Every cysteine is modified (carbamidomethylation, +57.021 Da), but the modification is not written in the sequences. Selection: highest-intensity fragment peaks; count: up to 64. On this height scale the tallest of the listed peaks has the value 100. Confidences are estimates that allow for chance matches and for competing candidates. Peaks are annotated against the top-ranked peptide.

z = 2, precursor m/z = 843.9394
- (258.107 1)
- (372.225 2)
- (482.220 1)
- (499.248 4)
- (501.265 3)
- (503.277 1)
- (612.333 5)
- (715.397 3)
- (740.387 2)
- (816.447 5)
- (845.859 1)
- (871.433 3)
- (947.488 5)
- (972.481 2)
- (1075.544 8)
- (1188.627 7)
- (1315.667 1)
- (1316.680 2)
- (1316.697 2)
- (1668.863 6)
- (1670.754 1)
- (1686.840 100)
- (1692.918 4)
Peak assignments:
1075.544 y8+
1188.627 y9+
612.333 b6+
947.488 y7+
816.447 y6+
499.248 b5+
501.265 y4+
715.397 y5+
871.433 b8+
1316.680 y10+
740.387 b7+
372.225 y3+
972.481 b9+
258.107 b3+
1315.667 b11+
482.220 b5-NH3+
Assignment: AADLQIQMTK(+86.04)EPQK
P(correct): 90%
Formula: C72H123N19O25S; Calculated mass: 1685.8658 Da; Error: -0.9 ppm; Share of listed intensity explained: 32%; Residues whose order the peaks leave open: A1-D3, P12-K14

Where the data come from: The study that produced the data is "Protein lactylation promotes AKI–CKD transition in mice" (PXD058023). The sample derives from Mus musculus. The sample: material: kidney. Proteolysis was carried out with trypsin. Which instrument? timsTOF Pro. Peaks come from MaxQuant's processed lists, in which most multiply charged fragments are given as 1+.